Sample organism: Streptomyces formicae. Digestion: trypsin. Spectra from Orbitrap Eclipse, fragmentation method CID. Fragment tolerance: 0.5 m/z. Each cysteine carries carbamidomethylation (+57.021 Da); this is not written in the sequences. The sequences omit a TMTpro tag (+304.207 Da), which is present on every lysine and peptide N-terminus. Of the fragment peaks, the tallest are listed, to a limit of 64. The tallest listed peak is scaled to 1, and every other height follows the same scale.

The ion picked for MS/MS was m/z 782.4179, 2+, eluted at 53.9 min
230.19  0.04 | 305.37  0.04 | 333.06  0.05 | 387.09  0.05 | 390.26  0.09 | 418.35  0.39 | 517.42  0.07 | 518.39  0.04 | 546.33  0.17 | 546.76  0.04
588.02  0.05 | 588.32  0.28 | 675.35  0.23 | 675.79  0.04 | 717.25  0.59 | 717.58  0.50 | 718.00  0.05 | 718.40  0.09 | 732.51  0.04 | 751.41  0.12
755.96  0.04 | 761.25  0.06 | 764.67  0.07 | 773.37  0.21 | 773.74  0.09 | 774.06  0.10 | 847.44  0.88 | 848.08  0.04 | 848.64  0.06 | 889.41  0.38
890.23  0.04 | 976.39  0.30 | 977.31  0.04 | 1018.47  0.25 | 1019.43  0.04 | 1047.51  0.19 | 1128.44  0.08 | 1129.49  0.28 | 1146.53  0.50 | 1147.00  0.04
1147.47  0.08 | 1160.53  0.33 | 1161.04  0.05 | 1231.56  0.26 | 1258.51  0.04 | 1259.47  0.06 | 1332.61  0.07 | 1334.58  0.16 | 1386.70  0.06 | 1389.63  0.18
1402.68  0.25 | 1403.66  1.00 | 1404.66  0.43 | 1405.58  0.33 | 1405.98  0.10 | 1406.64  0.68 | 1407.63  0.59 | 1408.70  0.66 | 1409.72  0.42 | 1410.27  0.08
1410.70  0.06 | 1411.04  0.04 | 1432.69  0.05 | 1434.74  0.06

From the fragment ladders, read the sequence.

Precursor record: m/z 782.4179 | charge 2+ | neutral mass 1562.821 Da.

y series, read from the C-terminus, beginning at water plus a proton (19.018):
y ion 333.06: +314.04 = maybe Q + W; order not shown
y ion 517.42: +184.36 = maybe A + L/I, or P + S; order not shown
y ion 588.32: +70.90 = A
y ion 717.25: +128.93 = E
y ion 889.41: +172.16 = maybe A + T, or D + G; order not shown
y ion 1018.47: +129.06 = E
y ion 1146.53: +128.06 = Q
Whole peptide (MH+) minus the last y ion: 417.30 = L/I with the terminal +304.21

b series, N-terminal end first, starting from the mass of a proton (1.007):
b1 418.35: +417.34 = L/I with the terminal +304.21
b2 546.33: +127.98 = Q
b3 675.35: +129.02 = E
b4 732.51: +57.16 = G
b5 847.44: +114.93 = D
b6 976.39: +128.95 = E
b7 1047.51: +71.12 = A
b8 1160.53: +113.02 = L/I
b9 1231.56: +71.03 = A
b11 1389.63: +158.07 = maybe A + S, or G + T; order not shown
Mass difference, last b ion to MH+ minus H2O: 156.19 = R

Combined: LQEGDEALA[158.07 Da]R. These steps give only the mass of each gap. L stands for leucine or isoleucine, which have the same mass.

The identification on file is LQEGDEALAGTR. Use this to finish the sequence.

158.07 Da is GT, whose residues add up to 158.069.
Total: 1562.822 Da calculated, 1562.821 Da from the precursor.

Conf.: confident, 99%
Explained peaks:
b5: 847.44
y7: 717.25
y11: 1146.53
b1: 418.35
y9: 889.41
b8: 1160.53
b6: 976.39
y6: 588.32
y11-17: 1129.49
b9: 1231.56
y10: 1018.47
b3: 675.35
parent-18^2: 773.37
b7: 1047.51
b11: 1389.63
b2: 546.33
a1: 390.26
y11-18: 1128.44
y5: 517.42
y3: 333.06
y4-17: 387.09
y9 M+1: 890.23
b4: 732.51
y10 M+1: 1019.43
b6 M+1: 977.31